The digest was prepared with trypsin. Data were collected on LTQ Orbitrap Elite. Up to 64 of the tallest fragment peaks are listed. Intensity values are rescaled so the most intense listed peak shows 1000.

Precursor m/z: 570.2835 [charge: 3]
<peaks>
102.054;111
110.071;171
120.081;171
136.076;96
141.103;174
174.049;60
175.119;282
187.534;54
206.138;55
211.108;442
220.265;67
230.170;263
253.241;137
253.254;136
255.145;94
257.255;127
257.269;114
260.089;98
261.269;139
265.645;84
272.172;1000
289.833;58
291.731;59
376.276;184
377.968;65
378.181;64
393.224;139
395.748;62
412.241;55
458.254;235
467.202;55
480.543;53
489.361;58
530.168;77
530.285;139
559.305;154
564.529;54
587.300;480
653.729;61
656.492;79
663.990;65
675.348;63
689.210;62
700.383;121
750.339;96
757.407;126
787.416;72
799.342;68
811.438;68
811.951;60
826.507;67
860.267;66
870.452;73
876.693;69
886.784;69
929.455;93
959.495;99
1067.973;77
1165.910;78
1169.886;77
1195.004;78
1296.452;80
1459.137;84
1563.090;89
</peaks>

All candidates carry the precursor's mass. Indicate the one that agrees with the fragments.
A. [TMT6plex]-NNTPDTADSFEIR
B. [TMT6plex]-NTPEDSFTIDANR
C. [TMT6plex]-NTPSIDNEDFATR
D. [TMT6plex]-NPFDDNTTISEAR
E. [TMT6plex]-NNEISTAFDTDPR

[TMT6plex]-NNEISTAFDTDPR, option E. Ion matches (b and y): 3 for A, 1 for B, 1 for C, 1 for D and 8 for E.

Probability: 0.99
Identified fragments:
- 102.054: Imm-E
- 120.081: Imm-F
- 175.119: y1
- 230.170: intact tag
- 255.145: y2-NH3
- 272.172: y2
- 458.254: b2
- 559.305: a3
- 587.300: b3
- 700.383: b4
- 750.339: y6
- 787.416: b5
- 870.452: b6-H2O
- 959.495: b7